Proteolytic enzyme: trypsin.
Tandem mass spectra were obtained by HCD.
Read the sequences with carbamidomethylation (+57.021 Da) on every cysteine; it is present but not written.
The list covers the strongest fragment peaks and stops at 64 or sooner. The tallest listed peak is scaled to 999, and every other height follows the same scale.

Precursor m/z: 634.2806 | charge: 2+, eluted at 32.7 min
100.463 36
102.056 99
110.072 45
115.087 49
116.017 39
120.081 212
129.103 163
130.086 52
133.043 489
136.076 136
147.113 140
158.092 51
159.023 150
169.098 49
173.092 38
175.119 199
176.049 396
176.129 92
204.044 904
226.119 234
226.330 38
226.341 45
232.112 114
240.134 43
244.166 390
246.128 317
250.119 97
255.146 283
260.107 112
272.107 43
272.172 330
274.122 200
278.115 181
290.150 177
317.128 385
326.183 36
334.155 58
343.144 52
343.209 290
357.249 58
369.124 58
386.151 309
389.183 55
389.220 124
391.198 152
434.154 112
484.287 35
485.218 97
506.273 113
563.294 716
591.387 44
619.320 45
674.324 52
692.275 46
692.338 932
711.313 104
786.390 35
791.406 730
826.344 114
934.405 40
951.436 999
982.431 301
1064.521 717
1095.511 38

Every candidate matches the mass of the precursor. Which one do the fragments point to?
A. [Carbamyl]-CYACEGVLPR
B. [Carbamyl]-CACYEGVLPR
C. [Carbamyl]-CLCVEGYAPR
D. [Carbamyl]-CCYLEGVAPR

Choice C, [Carbamyl]-CLCVEGYAPR. Matched ions (b and y): 4 for A, 4 for B, 11 for C and 5 for D.

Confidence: very likely, 90%
Peak annotations:
- imm(E), 102.056
- imm(C(cam)), 133.043
- imm(Y), 136.076
- y1-NH3, 158.092
- int(AP), 169.098
- y1, 175.119
- a1, 176.049
- b1, 204.044
- int(CV-CO), 232.112
- int(LC-CO), 246.128
- y2-NH3, 255.146
- int(CV), 260.107
- y2, 272.172
- int(LC), 274.122
- b2, 317.128
- y3-NH3, 326.183
- y3, 343.209
- int(GYAP), 389.183
- y4, 506.273
- y5, 563.294
- y6-H2O, 674.324
- y6, 692.338
- y7, 791.406
- y8-NH3, 934.405
- y8, 951.436
- y9, 1064.521